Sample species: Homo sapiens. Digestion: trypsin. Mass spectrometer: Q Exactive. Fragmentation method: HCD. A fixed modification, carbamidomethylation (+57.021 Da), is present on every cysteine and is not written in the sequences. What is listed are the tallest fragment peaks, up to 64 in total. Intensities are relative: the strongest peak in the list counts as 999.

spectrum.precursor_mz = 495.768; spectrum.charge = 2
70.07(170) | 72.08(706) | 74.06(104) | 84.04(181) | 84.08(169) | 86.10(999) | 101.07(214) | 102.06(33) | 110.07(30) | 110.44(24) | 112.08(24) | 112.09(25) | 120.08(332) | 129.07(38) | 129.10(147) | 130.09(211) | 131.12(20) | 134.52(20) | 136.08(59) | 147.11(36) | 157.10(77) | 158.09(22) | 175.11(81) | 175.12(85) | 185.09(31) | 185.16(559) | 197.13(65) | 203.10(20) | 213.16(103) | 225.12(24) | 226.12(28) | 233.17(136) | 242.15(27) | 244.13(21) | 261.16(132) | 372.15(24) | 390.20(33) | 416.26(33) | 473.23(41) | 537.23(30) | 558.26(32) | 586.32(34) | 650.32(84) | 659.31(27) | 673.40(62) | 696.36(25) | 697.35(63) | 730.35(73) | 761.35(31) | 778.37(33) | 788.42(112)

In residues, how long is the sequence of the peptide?
8 residues in total.

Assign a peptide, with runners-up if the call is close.
VLQLM(ox)ENK
Confidence in the match: 99%

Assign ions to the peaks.
147.11 = y1 | 261.16 = y2 | 390.20 = y3 | 537.23 = y4 | 650.32 = y5 | 213.16 = b2 | 129.10 = y1-H2O | 130.09 = y1-NH3 | 244.13 = y2-NH3 | 473.23 = y4-CH4SO | 586.32 = y5-CH4SO | 761.35 = y6-NH3 | 185.16 = a2 | 242.15 = internal-LQ | 72.08 = V immonium | 84.04 = E-H2O immonium | 84.08 = K-NH3 immonium | 86.10 = L/I immonium | 101.07 = Q immonium | 102.06 = E immonium

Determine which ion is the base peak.
Peak m/z 86.10 -> L/I immonium: the immonium ion of leucine or isoleucine.

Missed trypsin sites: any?
Count: 0.